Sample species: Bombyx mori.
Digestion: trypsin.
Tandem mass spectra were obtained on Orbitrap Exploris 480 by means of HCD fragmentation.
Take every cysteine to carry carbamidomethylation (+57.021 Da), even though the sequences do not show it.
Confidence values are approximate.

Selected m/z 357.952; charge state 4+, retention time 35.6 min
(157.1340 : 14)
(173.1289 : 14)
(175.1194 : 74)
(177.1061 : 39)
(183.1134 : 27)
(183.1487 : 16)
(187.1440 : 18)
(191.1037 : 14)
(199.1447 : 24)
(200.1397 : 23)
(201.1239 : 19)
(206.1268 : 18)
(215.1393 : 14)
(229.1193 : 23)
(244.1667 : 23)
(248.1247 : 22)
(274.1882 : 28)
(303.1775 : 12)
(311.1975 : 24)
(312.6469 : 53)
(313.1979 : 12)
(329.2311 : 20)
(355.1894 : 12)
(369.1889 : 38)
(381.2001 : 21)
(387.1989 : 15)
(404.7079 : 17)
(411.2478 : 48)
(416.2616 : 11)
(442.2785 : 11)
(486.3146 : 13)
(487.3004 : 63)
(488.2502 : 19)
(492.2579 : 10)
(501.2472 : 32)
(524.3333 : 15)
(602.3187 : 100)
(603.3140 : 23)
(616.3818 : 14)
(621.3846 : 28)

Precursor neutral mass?
The value is 1427.779 Da, the product of (m/z − 1.00728) and 4.

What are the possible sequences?
1) RSHNELAPLHVR, 99%

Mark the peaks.
y1 175.12
y2 274.19
y3 411.25
y3++ 206.13
y4 524.33
y5 621.38
y5++ 311.20
b3 381.20
b3++ 191.10
b4++ 248.12
b5++ 312.65
b6++ 369.19
b7++ 404.71

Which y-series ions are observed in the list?
y1, y2, y3, y4 and y5.

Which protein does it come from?
Xaa-Pro aminopeptidase ApepP (A0A8R1WEG3), residues 194 to 205 (shared; other genes: 3).